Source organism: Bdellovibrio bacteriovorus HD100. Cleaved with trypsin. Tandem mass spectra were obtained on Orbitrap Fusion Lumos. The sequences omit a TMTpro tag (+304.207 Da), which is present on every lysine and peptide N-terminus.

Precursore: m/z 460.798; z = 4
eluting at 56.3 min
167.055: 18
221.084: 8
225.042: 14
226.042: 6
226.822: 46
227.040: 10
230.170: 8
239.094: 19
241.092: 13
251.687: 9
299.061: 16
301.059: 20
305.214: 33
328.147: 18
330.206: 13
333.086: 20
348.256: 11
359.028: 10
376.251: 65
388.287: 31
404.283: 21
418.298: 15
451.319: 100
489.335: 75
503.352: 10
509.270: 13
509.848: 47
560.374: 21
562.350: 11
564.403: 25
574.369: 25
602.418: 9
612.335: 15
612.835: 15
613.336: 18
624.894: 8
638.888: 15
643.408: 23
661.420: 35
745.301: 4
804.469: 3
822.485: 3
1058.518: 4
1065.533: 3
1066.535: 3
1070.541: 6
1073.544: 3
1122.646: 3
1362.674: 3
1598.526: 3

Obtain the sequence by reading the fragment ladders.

From precursor m/z 460.798 and charge 4+, the neutral mass comes to 1839.163 Da.

Reading from the C-terminal end, the y series starts at water plus a proton (19.018):
y1 451.319: +432.301 = K(+304.21)
y2 564.403: +113.084 = L/I
y4 822.485: +258.082 = a gap consistent with E + E
Interval from the last y ion to the full peptide (MH+): 1017.69 = a gap of unknown composition

b ladder from the N-terminus, baseline proton = 1.007:
b1 376.251: +375.244 = A with the terminal +304.21
b2 489.335: +113.084 = L/I

Across the two ladders, b 489.335 to the complement of y 822.485: 529.36 = a gap (could be K(+304.21) + P, in either order)

From these steps alone: AL[529.36 Da][258.082 Da]LK. Any L could be I.

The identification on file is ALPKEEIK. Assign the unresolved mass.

529.36 = PK(tmtpro) (calculated 529.355)
258.082 = EE (calculated 258.085)
Peptide mass: 1839.165 Da (calculated).

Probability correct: 99%
Ions assigned: 305.214 is whole tag, 348.256 is a1, 376.251 is b1, 451.319 is y1, 489.335 is b2, 509.848 is b4²⁺, 564.403 is y2, 574.369 is b5²⁺, 638.888 is b6²⁺, 804.469 is y4-H2O, 822.485 is y4